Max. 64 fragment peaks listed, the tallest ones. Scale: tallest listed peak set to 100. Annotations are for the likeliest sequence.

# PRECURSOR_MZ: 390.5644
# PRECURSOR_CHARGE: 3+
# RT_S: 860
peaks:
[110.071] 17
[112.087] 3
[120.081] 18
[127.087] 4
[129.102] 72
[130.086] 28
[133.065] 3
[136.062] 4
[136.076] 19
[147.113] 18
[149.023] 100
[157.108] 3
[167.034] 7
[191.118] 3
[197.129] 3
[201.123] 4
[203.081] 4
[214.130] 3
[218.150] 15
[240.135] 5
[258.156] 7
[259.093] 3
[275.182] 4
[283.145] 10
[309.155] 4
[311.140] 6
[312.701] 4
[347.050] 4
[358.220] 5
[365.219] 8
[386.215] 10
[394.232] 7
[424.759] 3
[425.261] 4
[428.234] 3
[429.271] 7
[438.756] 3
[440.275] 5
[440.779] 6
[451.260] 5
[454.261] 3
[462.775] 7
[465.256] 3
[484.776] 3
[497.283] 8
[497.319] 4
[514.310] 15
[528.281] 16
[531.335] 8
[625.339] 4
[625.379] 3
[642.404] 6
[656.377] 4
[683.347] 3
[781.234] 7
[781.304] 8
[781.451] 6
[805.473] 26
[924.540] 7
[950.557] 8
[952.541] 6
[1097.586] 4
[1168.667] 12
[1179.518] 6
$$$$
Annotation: y1 +K at 147.113, y2 +A at 218.150, y3 +F at 365.219, y4 +Y at 528.281, y5 +K at 656.377, b2 +RT at 258.156, b3 +Q at 386.215, b4 +K at 514.310, b5 +K at 642.404, b6 +Y at 805.473, b7 +F at 952.541, y1-H2O at 129.102, y1-NH3 at 130.086, y2-NH3 at 201.123, b4-NH3 at 497.283, b5-NH3 at 625.379, b5-H2O++ at 312.701, b6-H2O++ at 394.232, a3 at 358.220, a7 at 924.540, immonium R-NH3 at 112.087, immonium F at 120.081, immonium Y at 136.076
Call: RTQKKYFAK
Probability: 99%
Modified residues: none; Chemical formula: C54H88N16O13; Matched intensity: 50%; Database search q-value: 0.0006; Source protein: Protein transport protein Sec31A (SEC31A, O94979); Neutral mass: 1168.671 Da; Order taken from the database: R1-T2

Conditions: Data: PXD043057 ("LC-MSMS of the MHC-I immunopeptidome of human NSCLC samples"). organism=Homo sapiens. The sample: material: lung tumor tissue; clinical group: non-small cell lung carcinoma; extract: MHC class I immunoprecipitation (W6/32), eluted peptides. No protease was used to prepare these peptides. The mass spectrometer was orbitrap.